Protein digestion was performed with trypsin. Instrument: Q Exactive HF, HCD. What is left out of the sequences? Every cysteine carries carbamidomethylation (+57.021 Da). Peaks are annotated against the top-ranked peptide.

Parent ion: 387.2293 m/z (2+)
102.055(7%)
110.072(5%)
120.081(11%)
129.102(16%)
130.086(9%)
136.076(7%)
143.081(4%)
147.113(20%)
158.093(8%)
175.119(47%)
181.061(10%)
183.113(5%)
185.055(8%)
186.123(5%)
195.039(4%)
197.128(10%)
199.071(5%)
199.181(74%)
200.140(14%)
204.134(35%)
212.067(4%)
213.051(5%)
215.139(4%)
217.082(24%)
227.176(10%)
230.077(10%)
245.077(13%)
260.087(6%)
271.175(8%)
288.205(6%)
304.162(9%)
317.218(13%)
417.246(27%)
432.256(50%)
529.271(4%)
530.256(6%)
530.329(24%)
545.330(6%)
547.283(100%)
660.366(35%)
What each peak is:
547.28 y5
199.18 a2
432.26 y4
175.12 y1
660.37 y6
227.18 b2
158.09 y1-NH3
271.18 y2-NH3
288.21 y2
260.09 internal DGS
530.26 y5-NH3
529.27 y5-H2O
Hits:
1) IIDGSIR (fairly confident, 95%)
Modified residues: none
Chemical formula: C33H60N10O11
Share of listed intensity explained: 53%
Measured neutral mass: 772.444 Da
Residues the ladder does not order: G4-S5